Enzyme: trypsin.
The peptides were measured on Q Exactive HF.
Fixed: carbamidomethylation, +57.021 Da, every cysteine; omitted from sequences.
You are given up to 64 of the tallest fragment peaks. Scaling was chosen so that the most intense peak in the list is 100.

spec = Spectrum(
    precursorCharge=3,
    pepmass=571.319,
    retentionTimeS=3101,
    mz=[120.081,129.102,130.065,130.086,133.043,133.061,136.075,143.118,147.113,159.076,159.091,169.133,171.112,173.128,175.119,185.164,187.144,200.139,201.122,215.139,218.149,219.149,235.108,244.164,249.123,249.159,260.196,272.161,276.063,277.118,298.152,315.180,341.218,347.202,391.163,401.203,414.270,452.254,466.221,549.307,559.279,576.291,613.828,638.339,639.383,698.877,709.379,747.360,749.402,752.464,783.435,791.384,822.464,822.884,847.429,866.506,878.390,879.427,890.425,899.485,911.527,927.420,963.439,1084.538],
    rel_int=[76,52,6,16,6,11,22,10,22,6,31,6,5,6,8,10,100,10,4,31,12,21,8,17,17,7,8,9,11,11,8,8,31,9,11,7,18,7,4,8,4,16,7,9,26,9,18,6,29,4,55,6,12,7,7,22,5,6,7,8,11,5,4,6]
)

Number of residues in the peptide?
Residue count: 16.

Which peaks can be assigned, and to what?
129.10 is y1-H2O, 130.09 is y1-NH3, 147.11 is y1, 159.09 is imm. W, 187.14 is a2, 200.14 is y2-H2O, 201.12 is y2-NH3, 215.14 is b2, 218.15 is y2, 272.16 is internal LTG, 401.20 is internal TGLE, 414.27 is y4, 549.31 is y10²⁺, 613.83 is y11²⁺, 698.88 is y13²⁺, 749.40 is y14²⁺, 783.44 is y8, 911.53 is y9

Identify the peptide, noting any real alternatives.
TLTGLEWKPNSAPVAK - high, 99%

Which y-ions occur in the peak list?
y1, y2, y4, y8, y9, y10, y11, y13 and y14.

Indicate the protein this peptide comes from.
Bifunctional glutamate/proline--tRNA ligase (A0A7M7QFY7), residues 1007 to 1022.

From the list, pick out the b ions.
b2.

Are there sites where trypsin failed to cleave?
No site was missed.